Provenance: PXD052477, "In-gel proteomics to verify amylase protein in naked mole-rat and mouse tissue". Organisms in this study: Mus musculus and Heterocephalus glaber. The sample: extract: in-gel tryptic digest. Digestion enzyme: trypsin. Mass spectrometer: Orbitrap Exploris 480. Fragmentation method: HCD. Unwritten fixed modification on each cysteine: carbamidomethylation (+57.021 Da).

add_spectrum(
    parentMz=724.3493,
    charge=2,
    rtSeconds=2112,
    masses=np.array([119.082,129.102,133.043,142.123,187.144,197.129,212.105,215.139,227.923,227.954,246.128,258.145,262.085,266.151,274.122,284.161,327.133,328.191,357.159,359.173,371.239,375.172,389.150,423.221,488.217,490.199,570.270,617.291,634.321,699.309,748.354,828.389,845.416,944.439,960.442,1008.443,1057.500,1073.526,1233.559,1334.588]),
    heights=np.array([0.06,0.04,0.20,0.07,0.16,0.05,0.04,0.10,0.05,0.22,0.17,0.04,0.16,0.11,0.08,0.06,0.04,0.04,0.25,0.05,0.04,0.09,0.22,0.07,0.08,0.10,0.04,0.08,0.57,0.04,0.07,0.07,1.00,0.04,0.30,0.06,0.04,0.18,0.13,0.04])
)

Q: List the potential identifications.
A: ITCLDPNPNFEK
Reliability: firm, 99%
Alternative assignments: nothing close

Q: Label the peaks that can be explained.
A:
y7	845.416
y5	634.321
y8	960.442
b3-H2O	357.159
internal CLD	389.150
immonium C(cam)	133.043
y9	1073.526
internal CL-CO	246.128
a2	187.144
internal TC	262.085
y10	1233.559
b2	215.139
internal TCLD	490.199
b3	375.172
internal PNFE	488.217
internal CL	274.122
y3	423.221
y7-NH3	828.389
b9-NH3	1008.443
b2-H2O	197.129
internal PNF	359.173
y1-H2O	129.102
internal PNPNF	570.270
internal PN	212.105
internal PNPNFE	699.309
y2-H2O	258.145
internal DPN	327.133

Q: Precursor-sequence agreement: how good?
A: The deviation from the calculated m/z of 724.3479 is +1.9 ppm.

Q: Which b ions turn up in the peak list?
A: b2 and b3.

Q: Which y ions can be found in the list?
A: y3, y5, y7, y8, y9 and y10.